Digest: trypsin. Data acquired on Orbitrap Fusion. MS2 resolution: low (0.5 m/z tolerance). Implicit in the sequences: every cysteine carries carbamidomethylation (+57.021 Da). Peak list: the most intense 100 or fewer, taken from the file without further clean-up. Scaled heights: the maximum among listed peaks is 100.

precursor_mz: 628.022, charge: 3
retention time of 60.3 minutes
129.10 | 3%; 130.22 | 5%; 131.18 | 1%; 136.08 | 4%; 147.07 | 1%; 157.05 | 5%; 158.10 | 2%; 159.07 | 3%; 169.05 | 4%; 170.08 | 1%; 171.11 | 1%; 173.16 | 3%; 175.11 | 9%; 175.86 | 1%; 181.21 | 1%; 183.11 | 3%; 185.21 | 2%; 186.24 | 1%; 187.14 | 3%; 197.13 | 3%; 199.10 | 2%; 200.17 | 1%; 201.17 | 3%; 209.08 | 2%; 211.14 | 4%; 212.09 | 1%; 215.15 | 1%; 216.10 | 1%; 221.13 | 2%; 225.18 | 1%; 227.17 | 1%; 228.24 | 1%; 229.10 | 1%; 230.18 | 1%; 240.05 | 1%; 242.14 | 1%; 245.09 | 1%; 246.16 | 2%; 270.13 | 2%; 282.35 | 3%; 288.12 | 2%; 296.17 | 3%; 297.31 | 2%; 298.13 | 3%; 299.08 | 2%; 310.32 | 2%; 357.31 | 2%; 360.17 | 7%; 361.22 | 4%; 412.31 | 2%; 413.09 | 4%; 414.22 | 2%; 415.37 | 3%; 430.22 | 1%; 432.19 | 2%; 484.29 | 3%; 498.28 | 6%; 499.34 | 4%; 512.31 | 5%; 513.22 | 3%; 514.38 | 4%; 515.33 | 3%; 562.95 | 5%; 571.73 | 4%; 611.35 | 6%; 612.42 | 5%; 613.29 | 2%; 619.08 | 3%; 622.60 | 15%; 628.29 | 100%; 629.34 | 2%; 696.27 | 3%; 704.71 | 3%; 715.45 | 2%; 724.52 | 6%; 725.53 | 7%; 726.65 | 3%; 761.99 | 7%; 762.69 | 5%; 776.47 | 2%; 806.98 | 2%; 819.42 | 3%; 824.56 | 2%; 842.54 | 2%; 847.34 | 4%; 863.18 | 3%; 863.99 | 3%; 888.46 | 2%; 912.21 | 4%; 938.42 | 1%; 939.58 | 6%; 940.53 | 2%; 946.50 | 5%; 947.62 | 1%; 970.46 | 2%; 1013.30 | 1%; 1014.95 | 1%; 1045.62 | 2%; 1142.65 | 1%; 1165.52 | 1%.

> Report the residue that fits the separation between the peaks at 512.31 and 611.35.
The residue mass of valine (V) is 99.07, which matches the gap of 99.04.

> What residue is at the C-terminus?
Arginine, symbol R.

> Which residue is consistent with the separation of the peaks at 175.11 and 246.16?
Difference 71.05, in line with alanine (A) (residue mass 71.04).

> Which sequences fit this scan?
RILEVIERDGLLDNAR (prob. 99%)

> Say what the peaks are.
129.10 a(1), 157.05 y(1)-18, 175.11 y(1), 229.10 y(2)-17, 242.14 a(2), 246.16 y(2), 270.13 b(2), 360.17 y(3), 484.29 a(4), 512.31 b(4), 562.95 b(9)^2, 611.35 b(5), 704.71 b(12)^2, 724.52 b(6), 761.99 b(13)^2, 806.98 y(14)^2, 819.42 b(14)^2